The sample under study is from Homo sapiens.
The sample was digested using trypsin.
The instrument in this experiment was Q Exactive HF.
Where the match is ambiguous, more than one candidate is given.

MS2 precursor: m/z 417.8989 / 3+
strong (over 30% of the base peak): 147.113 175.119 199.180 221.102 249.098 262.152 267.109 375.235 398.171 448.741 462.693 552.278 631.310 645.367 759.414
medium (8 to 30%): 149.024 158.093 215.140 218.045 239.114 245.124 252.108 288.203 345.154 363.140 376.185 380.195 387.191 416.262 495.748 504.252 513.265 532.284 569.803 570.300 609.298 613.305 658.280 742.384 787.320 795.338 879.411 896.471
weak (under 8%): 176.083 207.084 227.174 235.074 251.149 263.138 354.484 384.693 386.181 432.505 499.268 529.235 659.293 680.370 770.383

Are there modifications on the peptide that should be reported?
Negative.

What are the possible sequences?
1) IIEHNIRNDK (99%)

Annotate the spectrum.
147.113 = y1, 199.180 = a2, 227.174 = b2, 376.185 = y3, 380.195 = internal IEH, 386.181 = internal RND, 448.741 = y7^2, 499.268 = internal IRND, 504.252 = y8-18^2, 513.265 = y8^2, 532.284 = y4, 569.803 = y9^2, 570.300 = y9^2+i, 645.367 = y5, 742.384 = y6-17, 759.414 = y6, 896.471 = y7